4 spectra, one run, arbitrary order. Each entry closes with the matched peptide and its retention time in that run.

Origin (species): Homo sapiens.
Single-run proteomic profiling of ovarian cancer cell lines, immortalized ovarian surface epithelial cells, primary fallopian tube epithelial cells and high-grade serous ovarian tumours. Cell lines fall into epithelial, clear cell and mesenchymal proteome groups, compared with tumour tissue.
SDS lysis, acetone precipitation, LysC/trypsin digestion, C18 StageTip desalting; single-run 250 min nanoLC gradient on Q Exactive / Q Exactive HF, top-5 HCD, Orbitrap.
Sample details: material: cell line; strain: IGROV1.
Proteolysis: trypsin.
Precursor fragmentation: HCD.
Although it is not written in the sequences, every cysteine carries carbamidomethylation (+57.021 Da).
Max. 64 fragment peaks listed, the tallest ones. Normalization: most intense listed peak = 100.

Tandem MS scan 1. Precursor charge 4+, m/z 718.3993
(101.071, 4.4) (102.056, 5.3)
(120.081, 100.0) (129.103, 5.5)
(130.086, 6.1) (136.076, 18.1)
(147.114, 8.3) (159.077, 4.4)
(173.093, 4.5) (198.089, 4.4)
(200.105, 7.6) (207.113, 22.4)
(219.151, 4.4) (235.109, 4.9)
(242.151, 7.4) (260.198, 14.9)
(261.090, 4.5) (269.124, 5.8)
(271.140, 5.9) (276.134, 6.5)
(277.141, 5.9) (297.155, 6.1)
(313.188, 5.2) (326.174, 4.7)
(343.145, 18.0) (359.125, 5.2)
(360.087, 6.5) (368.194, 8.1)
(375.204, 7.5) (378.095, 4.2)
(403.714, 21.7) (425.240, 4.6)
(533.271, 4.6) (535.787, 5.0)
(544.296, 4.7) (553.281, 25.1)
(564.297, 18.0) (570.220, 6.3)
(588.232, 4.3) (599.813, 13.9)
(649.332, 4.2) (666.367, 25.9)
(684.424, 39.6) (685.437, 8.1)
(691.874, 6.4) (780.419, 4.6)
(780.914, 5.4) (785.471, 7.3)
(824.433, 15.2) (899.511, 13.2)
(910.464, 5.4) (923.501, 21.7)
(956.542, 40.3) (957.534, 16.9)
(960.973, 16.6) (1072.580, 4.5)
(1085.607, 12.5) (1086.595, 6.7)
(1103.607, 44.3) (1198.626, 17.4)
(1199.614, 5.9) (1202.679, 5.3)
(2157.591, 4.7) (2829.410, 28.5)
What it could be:
* PMNPLITGVFGAIAGAASVFGNTPLDVIK 99%
Ion assignments:
147.114 y1+
260.198 y2+
684.424 y6+
785.471 y7+
899.511 y8+
956.542 y9+
1103.607 y10+
1202.679 y11+
780.419 y16++
343.145 b3+
553.281 b5+
666.367 b6+
824.433 b8+
923.501 b9+
1198.626 b12+
129.103 y1-H2O+
130.086 y1-NH3+
1085.607 y10-H2O+
1086.595 y10-NH3+
649.332 b6-NH3+
159.077 int TG
200.105 int AGA
242.151 int GAI
271.140 int AGAA
276.134 int FGA
313.188 int GAIA
375.204 int VFGA
425.240 int PLDV
120.081 immonium F
780.914 y16++ iso1
RT (min): 256.6

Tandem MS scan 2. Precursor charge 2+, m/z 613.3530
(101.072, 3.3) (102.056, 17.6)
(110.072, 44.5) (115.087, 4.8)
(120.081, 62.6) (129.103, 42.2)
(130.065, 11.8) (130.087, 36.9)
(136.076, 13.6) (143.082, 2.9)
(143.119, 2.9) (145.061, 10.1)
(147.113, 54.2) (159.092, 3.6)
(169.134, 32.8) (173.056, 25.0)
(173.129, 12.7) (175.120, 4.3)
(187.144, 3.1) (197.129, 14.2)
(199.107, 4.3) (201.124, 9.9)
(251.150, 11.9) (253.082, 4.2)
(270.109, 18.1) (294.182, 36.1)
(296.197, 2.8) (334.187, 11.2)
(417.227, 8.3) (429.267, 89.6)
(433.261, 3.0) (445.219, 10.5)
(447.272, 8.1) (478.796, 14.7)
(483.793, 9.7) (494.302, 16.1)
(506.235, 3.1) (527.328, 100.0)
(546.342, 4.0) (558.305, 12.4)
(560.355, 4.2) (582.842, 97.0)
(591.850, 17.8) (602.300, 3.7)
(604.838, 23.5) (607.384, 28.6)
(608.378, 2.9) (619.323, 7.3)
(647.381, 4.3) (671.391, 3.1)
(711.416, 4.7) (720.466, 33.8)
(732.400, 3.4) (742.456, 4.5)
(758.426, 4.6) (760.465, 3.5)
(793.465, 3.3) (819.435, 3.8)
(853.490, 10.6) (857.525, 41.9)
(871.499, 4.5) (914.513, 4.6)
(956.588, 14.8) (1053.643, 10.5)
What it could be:
* (+43.01)-EPVHLLSLFK 99%
Ion assignments:
147.113 y1+
294.182 y2+
494.302 y4+
607.384 y5+
720.466 y6+
857.525 y7+
429.267 y7++
956.588 y8+
478.796 y8++
1053.643 y9+
527.328 y9++
173.056 b1+
270.109 b2+
506.235 b4+
619.323 b5+
732.400 b6+
819.435 b7+
129.103 y1-H2O+
130.087 y1-NH3+
914.513 b8-H2O+
145.061 a1+
604.838 parent-NH3++
169.134 int PV-CO
173.129 int LS-CO
197.129 int PV
201.124 int LS
251.150 int HL
334.187 int PVH
447.272 int PVHL
560.355 int PVHLL
102.056 immonium E
110.072 immonium H
120.081 immonium F
RT (min): 227.5

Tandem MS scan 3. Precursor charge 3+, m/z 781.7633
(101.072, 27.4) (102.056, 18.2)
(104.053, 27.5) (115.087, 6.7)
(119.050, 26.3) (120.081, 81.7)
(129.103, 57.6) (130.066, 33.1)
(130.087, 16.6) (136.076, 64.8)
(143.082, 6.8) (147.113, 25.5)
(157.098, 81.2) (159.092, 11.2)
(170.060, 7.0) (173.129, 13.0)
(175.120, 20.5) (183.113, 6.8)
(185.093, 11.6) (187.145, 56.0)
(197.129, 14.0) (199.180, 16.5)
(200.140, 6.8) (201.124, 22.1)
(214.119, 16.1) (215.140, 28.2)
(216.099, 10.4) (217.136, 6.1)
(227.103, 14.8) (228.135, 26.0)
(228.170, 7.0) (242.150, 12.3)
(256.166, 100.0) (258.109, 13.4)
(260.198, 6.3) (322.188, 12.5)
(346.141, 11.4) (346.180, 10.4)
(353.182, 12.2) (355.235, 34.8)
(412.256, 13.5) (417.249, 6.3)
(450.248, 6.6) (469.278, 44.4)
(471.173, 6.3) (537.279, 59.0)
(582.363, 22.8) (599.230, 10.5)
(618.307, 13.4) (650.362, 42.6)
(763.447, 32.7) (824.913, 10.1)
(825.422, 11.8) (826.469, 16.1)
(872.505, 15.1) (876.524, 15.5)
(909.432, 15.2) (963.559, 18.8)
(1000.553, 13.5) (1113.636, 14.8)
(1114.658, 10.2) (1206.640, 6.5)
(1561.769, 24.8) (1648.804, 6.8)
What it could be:
* (+43.01)-LVVGGLLSPEEDQSLLLSQFR 99%
Ion assignments:
175.120 y1+
322.188 y2+
450.248 y3+
537.279 y4+
650.362 y5+
763.447 y6+
876.524 y7+
963.559 y8+
1206.640 y10+
1561.769 y13+
1648.804 y14+
824.913 y14++
157.098 b1+
256.166 b2+
355.235 b3+
412.256 b4+
469.278 b5+
582.363 b6+
129.103 a1+
228.170 a2+
173.129 int LS-CO
183.113 int LS-H2O
185.093 int SP
201.124 int LS
214.119 int VGG
216.099 int QS
227.103 int PE
228.135 int GGL
471.173 int PEED
599.230 int PEEDQ
101.072 immonium Q
102.056 immonium E
120.081 immonium F
825.422 y14++ iso1
RT (min): 250.2

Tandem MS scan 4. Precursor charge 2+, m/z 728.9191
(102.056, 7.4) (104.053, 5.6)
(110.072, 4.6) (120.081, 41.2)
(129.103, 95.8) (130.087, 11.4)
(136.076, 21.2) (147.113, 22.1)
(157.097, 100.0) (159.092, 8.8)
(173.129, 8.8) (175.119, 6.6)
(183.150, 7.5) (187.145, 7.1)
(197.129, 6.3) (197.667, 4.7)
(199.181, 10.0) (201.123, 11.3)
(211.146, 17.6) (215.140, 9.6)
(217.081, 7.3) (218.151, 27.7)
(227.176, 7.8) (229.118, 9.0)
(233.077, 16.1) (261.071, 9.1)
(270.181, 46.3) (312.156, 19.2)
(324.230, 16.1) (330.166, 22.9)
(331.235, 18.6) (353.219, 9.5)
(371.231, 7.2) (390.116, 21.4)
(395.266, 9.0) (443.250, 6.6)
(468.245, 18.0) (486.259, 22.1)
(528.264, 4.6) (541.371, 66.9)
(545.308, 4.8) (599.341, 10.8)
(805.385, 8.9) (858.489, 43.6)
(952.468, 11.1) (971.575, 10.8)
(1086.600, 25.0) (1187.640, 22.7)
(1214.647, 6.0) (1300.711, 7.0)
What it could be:
* (+43.01)-ILTDIMWPIIAK 99%
Ion assignments:
147.113 y1+
218.151 y2+
331.235 y3+
541.371 y5+
858.489 y7+
971.575 y8+
1086.600 y9+
1187.640 y10+
157.097 b1+
270.181 b2+
371.231 b3+
486.259 b4+
599.341 b5+
130.087 y1-NH3+
201.123 y2-NH3+
353.219 b3-H2O+
468.245 b4-H2O+
129.103 a1+
183.150 int PI-CO
187.145 int LT-CO
197.129 int LT-H2O
199.181 int II-CO
211.146 int PI
215.140 int LT
217.081 int TD
227.176 int II
229.118 int DI
312.156 int LTD-H2O
324.230 int PII
330.166 int LTD
395.266 int PIIA
443.250 int LTDI
528.264 int IMWP
104.053 immonium M
159.092 immonium W
RT (min): 254.8